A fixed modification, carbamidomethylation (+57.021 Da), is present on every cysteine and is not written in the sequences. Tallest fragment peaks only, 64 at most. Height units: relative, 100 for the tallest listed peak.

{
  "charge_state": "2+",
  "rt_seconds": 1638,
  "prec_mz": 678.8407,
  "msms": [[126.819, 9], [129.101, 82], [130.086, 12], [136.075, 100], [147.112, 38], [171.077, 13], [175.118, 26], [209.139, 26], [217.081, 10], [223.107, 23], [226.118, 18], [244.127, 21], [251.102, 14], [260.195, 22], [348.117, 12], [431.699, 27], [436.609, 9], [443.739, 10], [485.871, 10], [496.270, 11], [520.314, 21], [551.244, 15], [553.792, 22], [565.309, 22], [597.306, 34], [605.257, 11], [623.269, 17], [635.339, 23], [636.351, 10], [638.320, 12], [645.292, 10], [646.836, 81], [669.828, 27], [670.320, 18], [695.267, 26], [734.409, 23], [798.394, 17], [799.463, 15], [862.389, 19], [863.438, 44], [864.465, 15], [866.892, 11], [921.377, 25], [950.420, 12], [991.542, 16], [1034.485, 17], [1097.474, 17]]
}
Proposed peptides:
1. YSDKEVDLM(+15.99)IK | 0.99
Chemical formula: C59H97N13O21S; Monoisotopic mass: 1355.6643 Da; Explained intensity: 62%; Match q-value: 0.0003; Source protein: RNA polymerase-associated protein RTF1 homolog (rtfo-1, G5EBY0); Neutral mass: 1355.667 Da
Explained peaks: 129.101 = y(1)-18, 130.086 = y(1)-17, 136.075 = immonium Y, 147.112 = y(1), 223.107 = a(2), 244.127 = internal DK, 251.102 = b(2), 260.195 = y(2), 348.117 = b(3)-18, 496.270 = y(8)^2, 520.314 = y(4), 553.792 = y(9)^2, 565.309 = y(10)-64^2, 597.306 = y(10)^2, 605.257 = b(5)-18, 623.269 = b(5), 635.339 = y(5), 646.836 = p-64^2, 669.828 = p-18^2, 670.320 = p-17^2, 734.409 = y(6), 991.542 = y(8), 1097.474 = b(9)

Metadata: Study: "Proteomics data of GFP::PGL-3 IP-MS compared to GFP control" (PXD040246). Taxonomy: Caenorhabditis elegans. The sample: material: embryos; treatment: heat stress (26 °C); extract: GFP-Trap immunoprecipitation. Digestion enzyme: trypsin. Spectra were acquired by HCD fragmentation; the instrument was Orbitrap Exploris 480.